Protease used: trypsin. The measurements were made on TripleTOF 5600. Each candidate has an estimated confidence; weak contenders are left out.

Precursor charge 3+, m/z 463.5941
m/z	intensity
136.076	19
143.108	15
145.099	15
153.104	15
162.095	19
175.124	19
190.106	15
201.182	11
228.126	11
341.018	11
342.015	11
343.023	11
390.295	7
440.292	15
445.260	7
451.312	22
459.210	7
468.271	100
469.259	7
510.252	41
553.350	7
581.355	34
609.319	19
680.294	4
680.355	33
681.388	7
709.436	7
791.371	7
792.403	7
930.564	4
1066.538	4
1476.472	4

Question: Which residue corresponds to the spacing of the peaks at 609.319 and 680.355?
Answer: For a gap of 71.036, the match is alanine (A), with residue mass 71.037.

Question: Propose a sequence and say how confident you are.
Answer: [iTRAQ8plex]-YLQAVGMFR
Reliability: secure
Lower-ranked matches: n/a

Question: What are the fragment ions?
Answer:
| m/z | ion |
|---|---|
| 468.271 | b1 |
| 510.252 | y4 |
| 581.355 | b2 |
| 680.355 | y6 |
| 136.076 | immonium Y |
| 609.319 | y5 |

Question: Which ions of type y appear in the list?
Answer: y4, y5 and y6.